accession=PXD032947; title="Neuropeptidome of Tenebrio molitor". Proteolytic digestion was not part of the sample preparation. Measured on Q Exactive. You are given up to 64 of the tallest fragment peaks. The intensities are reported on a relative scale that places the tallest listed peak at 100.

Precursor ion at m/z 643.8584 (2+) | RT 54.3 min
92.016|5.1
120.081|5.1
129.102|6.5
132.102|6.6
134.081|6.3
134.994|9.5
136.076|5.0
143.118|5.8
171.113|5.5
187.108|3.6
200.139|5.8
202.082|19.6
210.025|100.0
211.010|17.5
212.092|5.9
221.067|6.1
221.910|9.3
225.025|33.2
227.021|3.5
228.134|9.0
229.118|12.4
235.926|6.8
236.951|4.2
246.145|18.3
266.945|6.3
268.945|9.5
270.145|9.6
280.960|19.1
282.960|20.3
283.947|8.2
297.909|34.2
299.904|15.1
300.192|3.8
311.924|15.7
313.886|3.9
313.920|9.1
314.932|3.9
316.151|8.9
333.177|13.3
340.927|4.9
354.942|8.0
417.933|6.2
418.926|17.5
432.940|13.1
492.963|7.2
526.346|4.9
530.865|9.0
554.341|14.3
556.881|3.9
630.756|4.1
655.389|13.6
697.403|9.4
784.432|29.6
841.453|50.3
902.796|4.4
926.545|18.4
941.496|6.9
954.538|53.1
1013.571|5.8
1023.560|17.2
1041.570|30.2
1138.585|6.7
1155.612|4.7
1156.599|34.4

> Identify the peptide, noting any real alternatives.
VARNITEGLSNL (prob. 99%)

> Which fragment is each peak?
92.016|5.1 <?>
120.081|5.1 <?>
129.102|6.5 <?>
132.102|6.6 <y(1)>
134.081|6.3 <?>
134.994|9.5 <?>
136.076|5.0 <?>
143.118|5.8 <a(2)>
171.113|5.5 <b(2)>
187.108|3.6 <?>
200.139|5.8 <?>
202.082|19.6 <?>
210.025|100.0 <?>
211.010|17.5 <?>
212.092|5.9 <?>
221.067|6.1 <?>
221.910|9.3 <?>
225.025|33.2 <?>
227.021|3.5 <?>
228.134|9.0 <y(2)-H2O>
229.118|12.4 <y(2)-NH3>
235.926|6.8 <?>
236.951|4.2 <?>
246.145|18.3 <y(2)>
266.945|6.3 <?>
268.945|9.5 <?>
270.145|9.6 <?>
280.960|19.1 <?>
282.960|20.3 <?>
283.947|8.2 <?>
297.909|34.2 <?>
299.904|15.1 <?>
300.192|3.8 <?>
311.924|15.7 <?>
313.886|3.9 <?>
313.920|9.1 <?>
314.932|3.9 <?>
316.151|8.9 <y(3)-NH3>
333.177|13.3 <y(3)>
340.927|4.9 <?>
354.942|8.0 <?>
417.933|6.2 <?>
418.926|17.5 <?>
432.940|13.1 <?>
492.963|7.2 <?>
526.346|4.9 <a(5)>
530.865|9.0 <?>
554.341|14.3 <b(5)>
556.881|3.9 <?>
630.756|4.1 <?>
655.389|13.6 <b(6)>
697.403|9.4 <?>
784.432|29.6 <b(7)>
841.453|50.3 <b(8)>
902.796|4.4 <?>
926.545|18.4 <a(9)>
941.496|6.9 <?>
954.538|53.1 <b(9)>
1013.571|5.8 <a(10)>
1023.560|17.2 <b(10)-H2O>
1041.570|30.2 <b(10)>
1138.585|6.7 <b(11)-NH3>
1155.612|4.7 <b(11)>
1156.599|34.4 <?>

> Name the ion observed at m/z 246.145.
The ion y(2) gives the peak at m/z 246.145; it corresponds to the last 2 residues (NL), charge 1+.

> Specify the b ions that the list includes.
b2, b5, b6, b7, b8, b9, b10 and b11.

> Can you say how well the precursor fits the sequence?
Theory gives m/z 643.8568; the error is then +2.5 ppm.

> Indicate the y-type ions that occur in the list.
y1, y2 and y3.